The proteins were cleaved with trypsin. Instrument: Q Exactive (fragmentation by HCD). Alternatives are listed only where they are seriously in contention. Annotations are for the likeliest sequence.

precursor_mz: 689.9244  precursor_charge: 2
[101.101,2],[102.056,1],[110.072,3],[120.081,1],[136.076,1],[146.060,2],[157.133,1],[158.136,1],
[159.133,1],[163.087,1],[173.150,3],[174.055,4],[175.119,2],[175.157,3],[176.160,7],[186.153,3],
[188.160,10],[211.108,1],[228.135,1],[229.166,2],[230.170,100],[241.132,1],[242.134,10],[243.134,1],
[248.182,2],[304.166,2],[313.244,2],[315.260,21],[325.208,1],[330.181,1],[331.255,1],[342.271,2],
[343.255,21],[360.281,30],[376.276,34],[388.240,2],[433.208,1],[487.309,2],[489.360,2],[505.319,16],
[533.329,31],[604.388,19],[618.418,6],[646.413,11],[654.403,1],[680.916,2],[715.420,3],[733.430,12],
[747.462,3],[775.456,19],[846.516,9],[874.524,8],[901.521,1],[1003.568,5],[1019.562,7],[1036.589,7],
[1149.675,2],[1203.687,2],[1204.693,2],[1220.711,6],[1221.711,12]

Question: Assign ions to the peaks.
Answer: immonium E at 102.056 | whole tag at 230.170 | internal LE at 243.134 | internal W[Trp->Kynurenin]L at 304.166 | a1 at 315.260 | b1 at 343.255 | y1 at 376.276 | internal W[Trp->Kynurenin]LE at 433.208 | y2-H2O at 487.309 | y2 at 505.319 | b2 at 533.329 | y3 at 604.388 | a3 at 618.418 | b3 at 646.413 | precursor-H2O 2+ at 680.916 | y4-H2O at 715.420 | y4 at 733.430 | a4 at 747.462 | b4 at 775.456 | y5 at 846.516 | b5 at 874.524 | b6 at 1003.568 | y6-NH3 at 1019.562 | y6 at 1036.589

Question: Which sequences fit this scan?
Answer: [TMT6plex]-LW[Trp->Kynurenin]LEVEK[TMT6plex]
Certainty: 90%

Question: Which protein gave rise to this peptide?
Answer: Myomesin-3 (Myom3, A2ABU4), residues 1026 to 1032.

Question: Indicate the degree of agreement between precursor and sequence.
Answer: Expected m/z 689.9210; deviation +5.0 ppm.